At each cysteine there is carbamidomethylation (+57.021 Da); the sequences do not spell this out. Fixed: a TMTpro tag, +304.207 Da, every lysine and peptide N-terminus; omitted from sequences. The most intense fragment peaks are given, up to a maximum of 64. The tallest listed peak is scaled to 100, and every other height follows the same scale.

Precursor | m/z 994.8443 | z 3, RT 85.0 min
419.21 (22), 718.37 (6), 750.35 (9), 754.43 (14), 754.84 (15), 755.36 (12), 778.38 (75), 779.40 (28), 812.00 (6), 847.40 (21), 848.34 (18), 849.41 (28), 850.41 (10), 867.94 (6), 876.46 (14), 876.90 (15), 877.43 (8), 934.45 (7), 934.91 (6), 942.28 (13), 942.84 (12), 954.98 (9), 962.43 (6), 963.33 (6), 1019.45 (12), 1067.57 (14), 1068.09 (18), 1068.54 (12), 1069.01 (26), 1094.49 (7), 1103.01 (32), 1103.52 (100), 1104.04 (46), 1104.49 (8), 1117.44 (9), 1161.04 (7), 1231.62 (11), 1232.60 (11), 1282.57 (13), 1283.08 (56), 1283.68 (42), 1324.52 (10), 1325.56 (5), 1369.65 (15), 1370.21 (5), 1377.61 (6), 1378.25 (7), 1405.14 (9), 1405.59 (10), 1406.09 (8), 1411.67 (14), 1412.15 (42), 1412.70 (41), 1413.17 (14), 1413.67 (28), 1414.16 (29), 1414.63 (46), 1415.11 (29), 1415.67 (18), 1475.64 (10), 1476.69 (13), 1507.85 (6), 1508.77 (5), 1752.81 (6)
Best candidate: NPFDAPGLDEDKLDETLEEAR
ID confidence: 99%
Molecular formula: C117[13C]14H206N28[15N]4O46
Theoretical neutral mass: 2981.5115 Da
Precursor error: -0.1 ppm
Cleavages seen: 15 of 20
Species: Streptomyces formicae
Residues whose order the peaks leave open: P2-F3, G7-L8, T16-E19
Fragment assignments: 1103.52 [y17²⁺], 778.38 [b4], 1283.08 [y20²⁺], 779.40 [b4 iso1], 849.41 [b5], 1069.01 [b14²⁺], 419.21 [b1], 847.40 [y7], 1369.65 [b19²⁺], 754.84 [y10²⁺], 876.90 [y12²⁺], 1067.57 [y16²⁺], 1019.45 [y15²⁺], 1231.62 [b9], 1475.64 [b11], 850.41 [b5 iso1], 750.35 [a4], 954.98 [b12²⁺], 1405.14 [b20²⁺], 934.45 [y13²⁺], 1161.04 [y18²⁺], 962.43 [y8], 1507.85 [y10], 718.37 [y6], 812.00 [y11²⁺], 1508.77 [y10 iso1]

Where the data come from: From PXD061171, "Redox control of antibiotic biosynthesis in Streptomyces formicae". Species sampled: Streptomyces formicae. Sample conditions: material: whole-cell biomass; medium: SFM agar; time: 5 days growth. The digest was prepared with trypsin. Measured on Orbitrap Eclipse (CID). Fragments were measured at unit resolution, so match them within 0.5 m/z.